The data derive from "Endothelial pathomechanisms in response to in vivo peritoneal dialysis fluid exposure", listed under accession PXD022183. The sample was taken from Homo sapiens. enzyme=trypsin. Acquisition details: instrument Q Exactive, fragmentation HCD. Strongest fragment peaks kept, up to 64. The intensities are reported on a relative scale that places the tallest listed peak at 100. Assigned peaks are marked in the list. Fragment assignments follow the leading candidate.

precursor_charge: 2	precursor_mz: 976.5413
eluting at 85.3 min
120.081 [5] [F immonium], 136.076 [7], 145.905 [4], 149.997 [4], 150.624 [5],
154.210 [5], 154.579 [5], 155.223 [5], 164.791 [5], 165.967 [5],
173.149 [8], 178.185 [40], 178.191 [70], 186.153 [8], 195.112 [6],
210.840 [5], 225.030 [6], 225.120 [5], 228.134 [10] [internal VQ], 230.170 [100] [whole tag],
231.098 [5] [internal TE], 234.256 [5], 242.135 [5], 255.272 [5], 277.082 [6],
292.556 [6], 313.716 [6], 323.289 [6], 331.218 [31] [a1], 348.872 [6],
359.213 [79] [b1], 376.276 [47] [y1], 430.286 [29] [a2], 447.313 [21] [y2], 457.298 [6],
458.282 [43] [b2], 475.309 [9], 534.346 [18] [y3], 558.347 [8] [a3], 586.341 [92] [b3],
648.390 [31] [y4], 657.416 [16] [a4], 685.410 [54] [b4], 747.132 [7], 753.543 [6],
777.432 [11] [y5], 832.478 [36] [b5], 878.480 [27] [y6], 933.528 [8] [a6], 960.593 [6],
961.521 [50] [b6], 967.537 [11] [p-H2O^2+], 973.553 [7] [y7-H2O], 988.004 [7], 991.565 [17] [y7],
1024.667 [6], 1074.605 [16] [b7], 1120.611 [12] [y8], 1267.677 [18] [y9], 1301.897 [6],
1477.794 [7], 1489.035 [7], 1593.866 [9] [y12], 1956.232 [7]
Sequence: (+229.16)-EVQVFEITENSAK(+229.16), near certain, 99%
Molecular formula: C81[13C]8H144N18[15N]2O28
Calculated monoisotopic mass: 1951.0668 Da
Matched intensity: 72%
Backbone bonds with an ion: 12 of 12
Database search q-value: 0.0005
Source protein: Collagen alpha-3(VI) chain (COL6A3, P12111)
Location: 2994-3006
Organism: Homo sapiens
Order taken from the database: none